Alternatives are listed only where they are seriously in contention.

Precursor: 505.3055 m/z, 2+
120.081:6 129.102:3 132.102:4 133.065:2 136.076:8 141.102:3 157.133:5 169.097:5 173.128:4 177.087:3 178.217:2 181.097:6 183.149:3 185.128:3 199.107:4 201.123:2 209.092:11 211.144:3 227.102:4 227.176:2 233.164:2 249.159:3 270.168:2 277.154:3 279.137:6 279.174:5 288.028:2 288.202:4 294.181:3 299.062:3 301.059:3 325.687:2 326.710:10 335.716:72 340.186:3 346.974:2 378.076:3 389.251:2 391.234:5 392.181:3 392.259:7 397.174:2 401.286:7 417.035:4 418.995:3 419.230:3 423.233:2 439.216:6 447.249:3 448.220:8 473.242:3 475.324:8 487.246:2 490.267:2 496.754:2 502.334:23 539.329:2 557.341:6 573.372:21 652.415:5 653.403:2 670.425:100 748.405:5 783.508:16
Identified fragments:
132.102: y1 +I
288.202: y2 +R
401.286: y3 +L
502.334: y4 +T
573.372: y5 +A
670.425: y6 +P
335.716: y6²⁺
783.508: y7 +L
392.259: y7²⁺
227.102: b2 +EP
340.186: b3 +L
652.415: y6-H2O
653.403: y6-NH3
326.710: y6-H2O²⁺
209.092: b2-H2O
419.230: b4-H2O
490.267: b5-H2O
199.107: a2
141.102: int(PA-CO)
169.097: int(PA)
183.149: int(PL-CO)
211.144: int(PL)
539.329: int(PATLR)
Possible peptides:
1. EPLPATLRI (99%)
Mods: none | Error: -0.3 ppm | Matched intensity: 68% | Cleavages seen: 7 of 8 | Source protein: RNA cytosine C(5)-methyltransferase NSUN2 (NSUN2, Q08J23) | Position in protein: 72-80 | Taxon: Homo sapiens | Residues the ladder does not order: E1-P2

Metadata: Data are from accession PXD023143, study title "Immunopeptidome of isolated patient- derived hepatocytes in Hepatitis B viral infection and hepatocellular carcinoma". Species: Homo sapiens. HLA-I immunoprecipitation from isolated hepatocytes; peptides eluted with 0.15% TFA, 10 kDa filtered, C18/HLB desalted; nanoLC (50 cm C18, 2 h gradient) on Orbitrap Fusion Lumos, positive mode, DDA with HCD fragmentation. Recorded for this sample: extract: HLA-I bound peptides (immunoprecipitation). Protease: none. Peptides were fragmented with HCD and the spectra were recorded on Orbitrap Fusion Lumos.